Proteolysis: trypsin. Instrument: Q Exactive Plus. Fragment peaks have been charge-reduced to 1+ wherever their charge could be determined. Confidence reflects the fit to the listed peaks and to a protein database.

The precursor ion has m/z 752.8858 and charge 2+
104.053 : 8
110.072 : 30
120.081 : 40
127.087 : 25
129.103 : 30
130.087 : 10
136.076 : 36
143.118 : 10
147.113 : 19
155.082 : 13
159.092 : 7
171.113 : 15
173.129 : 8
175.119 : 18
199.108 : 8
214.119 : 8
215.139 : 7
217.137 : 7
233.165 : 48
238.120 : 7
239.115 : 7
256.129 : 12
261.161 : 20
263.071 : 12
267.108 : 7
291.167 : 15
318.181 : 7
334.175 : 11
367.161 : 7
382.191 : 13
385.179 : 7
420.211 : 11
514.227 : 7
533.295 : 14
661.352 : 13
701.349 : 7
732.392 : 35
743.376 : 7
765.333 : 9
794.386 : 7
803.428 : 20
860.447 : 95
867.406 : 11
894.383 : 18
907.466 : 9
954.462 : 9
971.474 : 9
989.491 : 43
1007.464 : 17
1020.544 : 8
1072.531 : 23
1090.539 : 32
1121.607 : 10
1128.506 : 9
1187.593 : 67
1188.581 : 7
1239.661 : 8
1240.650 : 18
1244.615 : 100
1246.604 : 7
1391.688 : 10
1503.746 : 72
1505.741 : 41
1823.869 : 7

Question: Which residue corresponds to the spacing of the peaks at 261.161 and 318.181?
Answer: Taking the difference yields 57.020, in agreement with glycine (G), residue mass 57.021.

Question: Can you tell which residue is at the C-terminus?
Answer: Lysine (K)

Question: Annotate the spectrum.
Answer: 147.113 = y1+ +K | 291.167 = y3+ +GS | 420.211 = y4+ +E | 533.295 = y5+ +L | 661.352 = y6+ +Q | 732.392 = y7+ +A | 803.428 = y8+ +A | 860.447 = y9+ +G | 989.491 = y10+ +E | 1090.539 = y11+ +T | 1187.593 = y12+ +P | 1244.615 = y13+ +G | 1391.688 = y14+ +F | 261.161 = b2+ +IF | 318.181 = b3+ +G | 129.103 = y1-H2O+ | 130.087 = y1-NH3+ | 971.474 = y10-H2O+ | 1072.531 = y11-H2O+ | 954.462 = b10-H2O+ | 233.165 = a2+ | 127.087 = int. GP-CO | 155.082 = int. GP | 171.113 = int. PT-CO | 199.108 = int. PT | 238.120 = int. GPT-H2O | 256.129 = int. GPT | 120.081 = F immonium

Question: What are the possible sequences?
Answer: IFGPTEGAAQLEGSK
Reliability: 99%

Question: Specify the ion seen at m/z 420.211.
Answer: Peak m/z 420.211 -> y4+: the last 4 residues (EGSK), charge 1+.

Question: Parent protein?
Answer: Phosphoribosylamine--glycine ligase (purD, A0AAW6NKT7), residues 91 to 105.